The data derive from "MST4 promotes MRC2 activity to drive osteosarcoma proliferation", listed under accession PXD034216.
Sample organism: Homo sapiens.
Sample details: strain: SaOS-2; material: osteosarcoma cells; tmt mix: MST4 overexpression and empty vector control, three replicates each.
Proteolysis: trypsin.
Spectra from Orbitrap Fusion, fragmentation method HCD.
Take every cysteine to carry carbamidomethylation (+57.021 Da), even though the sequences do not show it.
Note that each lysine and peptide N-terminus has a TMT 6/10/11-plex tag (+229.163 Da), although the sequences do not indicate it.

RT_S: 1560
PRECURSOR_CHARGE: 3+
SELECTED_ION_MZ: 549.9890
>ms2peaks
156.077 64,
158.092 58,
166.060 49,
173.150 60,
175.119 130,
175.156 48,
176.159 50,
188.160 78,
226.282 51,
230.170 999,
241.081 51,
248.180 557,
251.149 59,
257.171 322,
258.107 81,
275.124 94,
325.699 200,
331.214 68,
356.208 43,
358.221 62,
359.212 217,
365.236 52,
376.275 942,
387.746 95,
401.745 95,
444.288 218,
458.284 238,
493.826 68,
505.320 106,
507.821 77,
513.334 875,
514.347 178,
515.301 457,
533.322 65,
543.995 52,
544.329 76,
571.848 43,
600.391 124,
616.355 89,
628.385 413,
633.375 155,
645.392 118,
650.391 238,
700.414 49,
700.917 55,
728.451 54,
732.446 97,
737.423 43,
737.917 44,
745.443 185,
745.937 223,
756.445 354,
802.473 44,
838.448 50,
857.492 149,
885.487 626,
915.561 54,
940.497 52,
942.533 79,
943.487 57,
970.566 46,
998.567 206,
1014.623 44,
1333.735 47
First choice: EVGIQEIHHK
Probability correct: 99%
Runners-up: none
Elemental formula: C68[13C]8H124N18[15N]2O20
Theoretical neutral mass: 1646.9510 Da
Mass error: -3.5 ppm
Intensity explained: 63%
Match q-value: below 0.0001
From protein: Elongator complex protein 3 (ELP3, Q9H9T3)
Taxon: Homo sapiens
Order not fixed by the main ion series: none
Explained peaks: 230.170 = whole tag, 251.149 = internal IH, 257.171 = y_2(2+), 258.107 = internal QE, 275.124 = internal HH, 325.699 = y_3(2+), 331.214 = a_1, 359.212 = b_1, 376.275 = y_1, 458.284 = b_2, 513.334 = y_2, 515.301 = b_3, 600.391 = a_4, 628.385 = b_4, 650.391 = y_3, 728.451 = a_5, 756.445 = b_5, 857.492 = a_6, 885.487 = b_6, 998.567 = b_7